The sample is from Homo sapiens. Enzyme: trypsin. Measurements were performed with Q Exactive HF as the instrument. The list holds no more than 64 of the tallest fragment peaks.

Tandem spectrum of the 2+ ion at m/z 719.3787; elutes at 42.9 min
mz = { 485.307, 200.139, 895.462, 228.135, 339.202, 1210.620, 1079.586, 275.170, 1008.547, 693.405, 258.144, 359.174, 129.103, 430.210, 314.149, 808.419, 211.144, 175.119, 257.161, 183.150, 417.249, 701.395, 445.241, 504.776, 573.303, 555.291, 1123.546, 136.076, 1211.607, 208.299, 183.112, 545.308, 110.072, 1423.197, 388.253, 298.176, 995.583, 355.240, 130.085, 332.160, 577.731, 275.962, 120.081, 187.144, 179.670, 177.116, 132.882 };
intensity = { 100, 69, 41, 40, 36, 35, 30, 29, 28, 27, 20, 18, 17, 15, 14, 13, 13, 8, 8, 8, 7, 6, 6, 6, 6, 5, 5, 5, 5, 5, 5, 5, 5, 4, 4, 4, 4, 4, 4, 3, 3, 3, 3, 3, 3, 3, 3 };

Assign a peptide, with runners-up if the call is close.
1. NIMALSDGGKLYR - 0.99

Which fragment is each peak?
136.076 imm(Y), 175.119 y1+, 200.139 a2+, 228.135 b2+, 359.174 b3+, 430.210 b4+, 504.776 y9++, 693.405 y6+, 808.419 y7+, 895.462 y8+, 1008.547 y9+, 1079.586 y10+, 1210.620 y11+